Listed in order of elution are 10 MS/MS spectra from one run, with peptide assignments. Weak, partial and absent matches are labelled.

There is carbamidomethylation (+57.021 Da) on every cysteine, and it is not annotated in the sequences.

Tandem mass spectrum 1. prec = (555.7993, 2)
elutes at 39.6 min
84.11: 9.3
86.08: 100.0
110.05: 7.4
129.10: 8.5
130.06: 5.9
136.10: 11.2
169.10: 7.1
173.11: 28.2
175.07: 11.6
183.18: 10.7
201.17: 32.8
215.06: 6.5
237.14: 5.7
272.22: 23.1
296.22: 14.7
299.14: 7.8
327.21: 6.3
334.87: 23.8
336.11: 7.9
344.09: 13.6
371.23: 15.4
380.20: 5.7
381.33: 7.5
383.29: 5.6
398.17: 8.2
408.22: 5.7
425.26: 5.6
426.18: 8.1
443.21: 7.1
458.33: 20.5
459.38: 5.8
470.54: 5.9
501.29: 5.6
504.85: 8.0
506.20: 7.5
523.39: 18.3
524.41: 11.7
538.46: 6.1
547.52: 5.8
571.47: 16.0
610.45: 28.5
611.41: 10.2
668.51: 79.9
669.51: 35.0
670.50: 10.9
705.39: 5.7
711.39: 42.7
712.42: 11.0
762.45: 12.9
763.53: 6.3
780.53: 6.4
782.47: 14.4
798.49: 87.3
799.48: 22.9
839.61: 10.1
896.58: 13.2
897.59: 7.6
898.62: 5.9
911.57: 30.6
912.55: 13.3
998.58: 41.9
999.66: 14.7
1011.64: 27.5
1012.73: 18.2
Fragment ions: {"y1": 175.07, "y3": 371.23, "y4": 458.33, "y5": 571.47, "y6": 668.51, "y6^2": 334.87, "y7": 782.47, "y8": 839.61, "y9": 896.58, "y10": 1011.64, "b2": 215.06, "b5": 443.21, "b5-H2O": 425.26, "b5-NH3": 426.18, "b6-NH3": 523.39, "b3 or y2": 272.22, "Imm-L/I": 86.08, "y4+i": 459.38, "y6+i": 669.51, "y9+i": 897.59, "y10+i": 1012.73}
Call: VN(deam)GGNPLSVPR
Confidence: 0.99
Other possibilities: none
Molecular formula: C47H79N15O16
Theoretical neutral mass: 1109.5829 Da
Intensity explained: 43%
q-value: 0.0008
Observed mass: 1109.584 Da

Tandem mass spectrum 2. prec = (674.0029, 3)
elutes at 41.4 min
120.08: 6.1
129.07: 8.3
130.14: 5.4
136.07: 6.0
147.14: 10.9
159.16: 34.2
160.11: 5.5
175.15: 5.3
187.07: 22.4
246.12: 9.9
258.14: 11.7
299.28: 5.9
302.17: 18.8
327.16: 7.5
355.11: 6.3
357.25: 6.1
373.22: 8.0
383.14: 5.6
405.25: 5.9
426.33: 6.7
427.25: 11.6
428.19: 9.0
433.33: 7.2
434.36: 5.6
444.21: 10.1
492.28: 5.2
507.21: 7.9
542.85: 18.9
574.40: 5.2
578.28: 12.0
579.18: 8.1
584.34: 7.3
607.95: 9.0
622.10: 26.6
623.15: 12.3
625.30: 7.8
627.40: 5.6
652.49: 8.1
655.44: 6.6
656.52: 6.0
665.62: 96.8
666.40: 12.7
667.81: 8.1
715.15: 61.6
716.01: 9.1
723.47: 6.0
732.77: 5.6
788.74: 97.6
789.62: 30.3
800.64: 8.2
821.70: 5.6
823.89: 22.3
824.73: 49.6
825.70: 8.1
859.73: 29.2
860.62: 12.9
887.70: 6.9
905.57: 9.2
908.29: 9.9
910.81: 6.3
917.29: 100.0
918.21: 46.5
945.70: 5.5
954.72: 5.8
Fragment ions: {"y1": 175.15, "y6^2": 357.25, "y10^2": 542.85, "y11^2": 578.28, "y12^2": 622.10, "y13^2": 665.62, "y14^2": 715.15, "y15^2": 788.74, "y16^2": 823.89, "y17^2": 859.73, "y18^2": 917.29, "b2": 187.07, "b3": 302.17, "b4": 373.22, "b5": 444.21, "b4-H2O": 355.11, "b5-H2O": 426.33, "a2": 159.16, "precursor-H2O^3": 667.81, "Imm-F": 120.08}
Call: SVDAAFVSSAGNAESTRPPR with an M+1 precursor
Confidence: 0.99
Other possibilities: none
Molecular formula: C84H135N27O31
Theoretical neutral mass: 2017.9817 Da
Intensity explained: 57%
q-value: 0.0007
Observed mass: 2018.987 Da (M+1 peak)

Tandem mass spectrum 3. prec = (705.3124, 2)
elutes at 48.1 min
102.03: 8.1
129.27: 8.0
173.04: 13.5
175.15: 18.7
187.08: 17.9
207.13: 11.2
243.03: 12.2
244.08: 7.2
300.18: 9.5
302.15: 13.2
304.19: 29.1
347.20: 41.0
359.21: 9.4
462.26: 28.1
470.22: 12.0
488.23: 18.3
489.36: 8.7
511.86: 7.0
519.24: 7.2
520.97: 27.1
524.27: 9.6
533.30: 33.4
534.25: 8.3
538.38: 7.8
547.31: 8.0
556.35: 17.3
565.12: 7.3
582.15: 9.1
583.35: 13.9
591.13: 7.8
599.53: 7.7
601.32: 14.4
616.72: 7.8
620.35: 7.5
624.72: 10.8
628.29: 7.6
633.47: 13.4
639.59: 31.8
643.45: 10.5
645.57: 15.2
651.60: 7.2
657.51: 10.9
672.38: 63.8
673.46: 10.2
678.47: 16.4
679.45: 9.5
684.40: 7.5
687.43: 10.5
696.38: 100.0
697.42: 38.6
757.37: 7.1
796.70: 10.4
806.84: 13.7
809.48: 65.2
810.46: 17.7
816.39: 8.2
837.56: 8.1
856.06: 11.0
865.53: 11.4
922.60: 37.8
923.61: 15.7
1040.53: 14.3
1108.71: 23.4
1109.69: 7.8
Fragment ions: {"y1": 175.15, "y3": 347.20, "y4": 462.26, "y5": 533.30, "y7": 809.48, "y8": 922.60, "y10": 1108.71, "b2": 173.04, "b3": 302.15, "b4": 359.21, "b5": 488.23, "b6": 601.32, "b5-H2O": 470.22, "b6-H2O": 583.35, "y5+i": 534.25, "y7+i": 810.46, "y8+i": 923.61, "y10+i": 1109.69}
Call: DGEGELIYAN(deam)GDR
Confidence: 0.99
Other possibilities: none
Molecular formula: C58H88N16O25
Theoretical neutral mass: 1408.6107 Da
Intensity explained: 36%
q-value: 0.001
Observed mass: 1408.610 Da

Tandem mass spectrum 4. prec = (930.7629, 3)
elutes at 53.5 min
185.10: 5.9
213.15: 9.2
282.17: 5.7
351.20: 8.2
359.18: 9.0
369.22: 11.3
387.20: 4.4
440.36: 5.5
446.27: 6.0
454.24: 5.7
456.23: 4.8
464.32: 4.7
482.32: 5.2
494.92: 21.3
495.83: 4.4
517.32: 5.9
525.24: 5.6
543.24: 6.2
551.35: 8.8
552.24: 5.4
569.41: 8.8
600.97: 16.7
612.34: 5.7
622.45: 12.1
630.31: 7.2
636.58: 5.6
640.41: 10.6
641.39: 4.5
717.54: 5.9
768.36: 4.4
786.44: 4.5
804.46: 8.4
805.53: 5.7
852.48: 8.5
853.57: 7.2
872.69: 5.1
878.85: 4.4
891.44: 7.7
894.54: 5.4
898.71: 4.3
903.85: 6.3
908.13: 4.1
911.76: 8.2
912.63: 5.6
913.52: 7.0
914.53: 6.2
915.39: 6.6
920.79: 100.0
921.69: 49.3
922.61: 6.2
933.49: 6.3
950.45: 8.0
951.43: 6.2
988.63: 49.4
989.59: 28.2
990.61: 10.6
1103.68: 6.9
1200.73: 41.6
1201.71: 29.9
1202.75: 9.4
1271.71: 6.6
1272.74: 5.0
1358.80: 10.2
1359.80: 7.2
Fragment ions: {"y5": 517.32, "y7": 717.54, "y8": 804.46, "y9": 891.44, "y10": 988.63, "y10^2": 494.92, "y11": 1103.68, "y12": 1200.73, "y12^2": 600.97, "y13": 1271.71, "y13^2": 636.58, "y14": 1358.80, "y19^2": 920.79, "b3": 387.20, "b9": 950.45, "y6-H2O": 612.34, "y19-H2O^2": 911.76, "b3-H2O": 369.22, "b4-H2O": 456.23, "b5-H2O": 543.24, "b9-NH3": 933.49, "y3 or a3": 359.18, "b9+i": 951.43, "y10+i": 989.59, "y12+i": 1201.71, "y13+i": 1272.74, "y14+i": 1359.80}
Call: EEQSSSSSQPPSSLSAPDPSSSLASPSR with an M+1 precursor
Confidence: 0.99
Other possibilities: none
Molecular formula: C112H181N33O50
Theoretical neutral mass: 2788.2635 Da
Intensity explained: 60%
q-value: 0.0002
Observed mass: 2789.267 Da (M+1 peak)

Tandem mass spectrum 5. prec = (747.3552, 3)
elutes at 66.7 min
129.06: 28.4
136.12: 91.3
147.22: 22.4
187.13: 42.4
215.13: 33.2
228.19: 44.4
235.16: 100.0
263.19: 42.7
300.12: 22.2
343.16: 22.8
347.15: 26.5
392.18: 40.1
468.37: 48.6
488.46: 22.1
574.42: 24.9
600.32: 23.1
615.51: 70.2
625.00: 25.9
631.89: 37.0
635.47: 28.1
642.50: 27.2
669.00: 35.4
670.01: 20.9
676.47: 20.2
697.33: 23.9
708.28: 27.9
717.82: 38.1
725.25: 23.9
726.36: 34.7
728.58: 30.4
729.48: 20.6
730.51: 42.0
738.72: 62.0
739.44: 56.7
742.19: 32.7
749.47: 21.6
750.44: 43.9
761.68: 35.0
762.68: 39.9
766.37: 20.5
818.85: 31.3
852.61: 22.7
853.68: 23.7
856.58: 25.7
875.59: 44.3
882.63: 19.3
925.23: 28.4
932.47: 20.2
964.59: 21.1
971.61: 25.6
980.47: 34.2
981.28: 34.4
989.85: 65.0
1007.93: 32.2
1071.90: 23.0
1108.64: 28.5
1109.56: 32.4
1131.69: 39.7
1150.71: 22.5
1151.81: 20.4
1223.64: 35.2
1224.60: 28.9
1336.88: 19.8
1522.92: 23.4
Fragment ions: {"y1": 147.22, "y5": 635.47, "y6": 750.44, "y9": 1108.64, "y10": 1223.64, "y11": 1336.88, "y11^2": 669.00, "y12^2": 726.36, "y13": 1522.92, "y13^2": 761.68, "y14^2": 818.85, "y15^2": 875.59, "y16^2": 925.23, "y17^2": 989.85, "b2": 263.19, "b3": 392.18, "y1-H2O": 129.06, "a2": 235.16, "Imm-Y": 136.12, "y10+i": 1224.60}
Call: VYEVNLADLN(deam)NDEDQGFRK
Confidence: 0.50
Other possibilities: VYEVNLADLNN(deam)DEDQGFRK (0.45)
Observed mass: 2239.044 Da

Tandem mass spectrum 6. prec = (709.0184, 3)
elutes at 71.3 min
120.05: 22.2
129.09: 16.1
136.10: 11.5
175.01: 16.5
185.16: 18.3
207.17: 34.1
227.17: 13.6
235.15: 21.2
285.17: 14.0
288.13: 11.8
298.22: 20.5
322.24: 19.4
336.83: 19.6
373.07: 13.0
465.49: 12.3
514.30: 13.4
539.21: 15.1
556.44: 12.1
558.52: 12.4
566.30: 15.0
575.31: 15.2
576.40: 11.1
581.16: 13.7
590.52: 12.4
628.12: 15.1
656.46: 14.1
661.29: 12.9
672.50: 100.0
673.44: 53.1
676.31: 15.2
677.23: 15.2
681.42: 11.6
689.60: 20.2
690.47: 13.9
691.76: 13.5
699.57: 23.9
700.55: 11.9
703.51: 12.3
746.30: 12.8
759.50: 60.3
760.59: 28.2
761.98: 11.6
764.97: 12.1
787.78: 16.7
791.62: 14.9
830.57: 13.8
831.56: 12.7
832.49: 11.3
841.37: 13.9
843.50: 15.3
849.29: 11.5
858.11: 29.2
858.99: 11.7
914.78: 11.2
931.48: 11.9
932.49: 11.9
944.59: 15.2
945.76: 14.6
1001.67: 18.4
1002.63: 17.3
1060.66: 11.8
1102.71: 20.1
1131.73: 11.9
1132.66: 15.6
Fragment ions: {"y6": 672.50, "y6^2": 336.83, "y7": 759.50, "y8": 830.57, "y9": 944.59, "y10": 1001.67, "y11": 1102.71, "b2": 235.15, "b3": 322.24, "b5-H2O": 514.30, "a2": 207.17, "y2 or y5^2": 288.13, "y5 or a6": 575.31, "Imm-F": 120.05, "y6+i": 673.44, "y7+i": 760.59}
Call: SFSPLAAM(ox)NSTGNASPSSLLR with an M+1 precursor
Confidence: 0.98
Other possibilities: none
Molecular formula: C89H146N26O32S
Theoretical neutral mass: 2123.0317 Da
Intensity explained: 40%
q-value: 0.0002
Observed mass: 2124.033 Da (M+1 peak)

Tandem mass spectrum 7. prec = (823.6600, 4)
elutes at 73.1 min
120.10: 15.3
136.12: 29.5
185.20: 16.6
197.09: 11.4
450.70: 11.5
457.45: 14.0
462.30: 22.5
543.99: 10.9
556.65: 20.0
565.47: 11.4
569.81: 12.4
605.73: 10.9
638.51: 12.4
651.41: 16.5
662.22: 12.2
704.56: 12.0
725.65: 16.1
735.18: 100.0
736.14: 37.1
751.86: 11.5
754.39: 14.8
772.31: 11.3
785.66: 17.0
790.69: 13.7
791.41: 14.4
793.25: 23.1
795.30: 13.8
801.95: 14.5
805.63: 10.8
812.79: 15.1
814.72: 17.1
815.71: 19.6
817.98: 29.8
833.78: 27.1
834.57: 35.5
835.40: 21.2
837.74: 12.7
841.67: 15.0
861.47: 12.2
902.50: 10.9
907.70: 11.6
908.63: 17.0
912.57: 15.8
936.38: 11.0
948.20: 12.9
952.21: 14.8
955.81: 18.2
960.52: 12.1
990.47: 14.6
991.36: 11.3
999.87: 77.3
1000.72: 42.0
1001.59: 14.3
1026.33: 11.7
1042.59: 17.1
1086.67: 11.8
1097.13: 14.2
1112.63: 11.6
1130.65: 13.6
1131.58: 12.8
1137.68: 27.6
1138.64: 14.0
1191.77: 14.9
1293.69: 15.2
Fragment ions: {"y9": 912.57, "y12": 1137.68, "y15^2": 735.18, "y16^2": 785.66, "y18^2": 907.70, "y18^3": 605.73, "b2": 197.09, "b5": 462.30, "b11": 1130.65, "b12": 1293.69, "b16^2": 861.47, "b18^2": 960.52, "b11-H2O": 1112.63, "y20^2 or y29^3": 999.87, "Imm-F": 120.10, "Imm-Y": 136.12, "y12+i": 1138.64}
Call: VPPPAPPPM(ox)ETYPSFPTPPHPGAPGPAGPNFR with an M+1 precursor
Confidence: 0.85
Other possibilities: none
Molecular formula: C154H220N38O41S
Theoretical neutral mass: 3289.6019 Da
Intensity explained: 35%
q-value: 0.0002
Observed mass: 3290.611 Da (M+1 peak)

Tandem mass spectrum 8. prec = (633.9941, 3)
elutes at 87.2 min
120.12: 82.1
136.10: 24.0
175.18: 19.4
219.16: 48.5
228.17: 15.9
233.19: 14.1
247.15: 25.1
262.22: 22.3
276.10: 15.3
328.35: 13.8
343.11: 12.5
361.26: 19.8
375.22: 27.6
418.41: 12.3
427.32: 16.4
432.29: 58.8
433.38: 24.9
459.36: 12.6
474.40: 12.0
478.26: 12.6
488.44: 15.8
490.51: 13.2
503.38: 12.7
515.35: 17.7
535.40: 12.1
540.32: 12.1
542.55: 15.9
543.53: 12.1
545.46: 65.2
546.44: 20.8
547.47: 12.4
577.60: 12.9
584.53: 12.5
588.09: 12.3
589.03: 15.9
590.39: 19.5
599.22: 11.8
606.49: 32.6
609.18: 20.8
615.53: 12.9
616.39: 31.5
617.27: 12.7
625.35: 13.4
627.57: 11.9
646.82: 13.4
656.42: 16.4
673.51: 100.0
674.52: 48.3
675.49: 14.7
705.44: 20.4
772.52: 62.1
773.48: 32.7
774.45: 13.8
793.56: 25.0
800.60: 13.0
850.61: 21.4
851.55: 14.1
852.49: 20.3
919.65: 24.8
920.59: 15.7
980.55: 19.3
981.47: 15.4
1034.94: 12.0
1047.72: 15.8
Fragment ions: {"y1": 175.18, "y2": 262.22, "y3": 361.26, "y4": 432.29, "y5": 545.46, "y6": 673.51, "y7": 772.52, "y8": 919.65, "y9": 1047.72, "b2": 247.15, "b3": 375.22, "b5": 606.49, "b6": 705.44, "b7": 852.49, "b8": 980.55, "y6-NH3": 656.42, "a2": 219.16, "Imm-F": 120.12, "y5+i": 546.44, "y6+i": 674.52, "y7+i": 773.48, "y8+i": 920.59, "b8+i": 981.47}
Call: FVQACVM(ox)QFVQIAVSR with an M+1 precursor
Confidence: 0.99
Other possibilities: none
Molecular formula: C84H135N23O23S2
Theoretical neutral mass: 1897.9543 Da
Intensity explained: 57%
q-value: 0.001
Observed mass: 1898.960 Da (M+1 peak)

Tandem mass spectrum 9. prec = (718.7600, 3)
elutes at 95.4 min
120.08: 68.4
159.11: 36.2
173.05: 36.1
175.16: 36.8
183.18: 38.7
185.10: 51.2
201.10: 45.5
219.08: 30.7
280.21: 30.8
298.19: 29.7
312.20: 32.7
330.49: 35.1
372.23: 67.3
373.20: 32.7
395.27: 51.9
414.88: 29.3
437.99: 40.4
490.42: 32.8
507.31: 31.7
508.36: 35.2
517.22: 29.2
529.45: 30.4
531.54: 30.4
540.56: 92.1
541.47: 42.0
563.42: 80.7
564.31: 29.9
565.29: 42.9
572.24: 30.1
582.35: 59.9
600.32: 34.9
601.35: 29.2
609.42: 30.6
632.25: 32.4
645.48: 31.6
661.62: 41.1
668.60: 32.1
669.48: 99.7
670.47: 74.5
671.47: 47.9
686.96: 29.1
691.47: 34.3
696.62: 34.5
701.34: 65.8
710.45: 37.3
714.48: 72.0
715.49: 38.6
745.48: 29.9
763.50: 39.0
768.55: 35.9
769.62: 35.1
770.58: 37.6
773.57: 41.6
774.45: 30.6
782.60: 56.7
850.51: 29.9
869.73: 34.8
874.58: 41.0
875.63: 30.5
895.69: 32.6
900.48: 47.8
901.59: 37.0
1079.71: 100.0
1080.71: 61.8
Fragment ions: {"y3": 372.23, "y5": 582.35, "y6": 669.48, "y7": 782.60, "y8": 895.69, "y10": 1079.71, "y10^2": 540.56, "b2": 201.10, "b3": 298.19, "b4": 395.27, "b8": 763.50, "b8-H2O": 745.48, "y10+i": 1080.71}
Call: ISPPASPLPLTPSLLSPLPQK with an M+1 precursor
Confidence: 0.99
Other possibilities: none
Molecular formula: C101H169N23O28
Theoretical neutral mass: 2152.2507 Da
Intensity explained: 28%
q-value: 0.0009
Observed mass: 2153.258 Da (M+1 peak)

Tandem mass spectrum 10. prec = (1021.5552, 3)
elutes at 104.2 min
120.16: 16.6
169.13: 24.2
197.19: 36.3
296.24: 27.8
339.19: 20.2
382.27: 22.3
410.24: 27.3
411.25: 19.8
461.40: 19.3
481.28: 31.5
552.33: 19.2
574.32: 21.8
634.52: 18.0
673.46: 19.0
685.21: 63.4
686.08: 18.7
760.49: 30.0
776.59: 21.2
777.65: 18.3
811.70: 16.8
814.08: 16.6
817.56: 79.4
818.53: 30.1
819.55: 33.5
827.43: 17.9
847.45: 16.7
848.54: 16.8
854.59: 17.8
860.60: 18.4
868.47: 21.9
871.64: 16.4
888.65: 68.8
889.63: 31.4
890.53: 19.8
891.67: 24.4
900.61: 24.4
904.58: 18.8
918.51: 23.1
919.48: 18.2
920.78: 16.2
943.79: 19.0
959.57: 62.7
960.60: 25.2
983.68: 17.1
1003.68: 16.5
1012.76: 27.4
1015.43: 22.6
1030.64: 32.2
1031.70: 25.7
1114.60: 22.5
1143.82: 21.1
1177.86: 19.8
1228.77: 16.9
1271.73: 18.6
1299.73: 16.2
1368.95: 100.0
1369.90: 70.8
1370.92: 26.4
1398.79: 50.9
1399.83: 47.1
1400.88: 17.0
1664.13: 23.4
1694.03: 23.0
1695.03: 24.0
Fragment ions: {"y5": 461.40, "y6": 574.32, "y7": 673.46, "y9": 817.56, "y10": 888.65, "y11": 959.57, "y12": 1030.64, "y13": 1143.82, "y16": 1368.95, "y16^2": 685.21, "y19": 1664.13, "b9": 847.45, "b10": 918.51, "b12": 1114.60, "b14": 1228.77, "b15": 1299.73, "b16": 1398.79, "b19": 1694.03, "y10-NH3": 871.64, "y8 or b8": 760.49, "y15 or a15": 1271.73, "y9+i": 818.53, "y10+i": 889.63, "y11+i": 960.60, "y12+i": 1031.70, "y16+i": 1369.90, "b16+i": 1399.83, "b19+i": 1695.03}
Call: GGLPSYQGSAPVGGAVPVVPGALAAAGSVLSAGAR with an M+1 precursor
Confidence: 0.99
Other possibilities: none
Molecular formula: C135H221N39O42
Theoretical neutral mass: 3060.6356 Da
Intensity explained: 57%
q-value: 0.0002
Observed mass: 3061.644 Da (M+1 peak)

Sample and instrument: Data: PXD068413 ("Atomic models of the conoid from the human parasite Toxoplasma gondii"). The sample was taken from Toxoplasma gondii. The digestion used trypsin. For these measurements the instrument was Orbitrap Eclipse. Fragment m/z values are accurate only to about 0.5.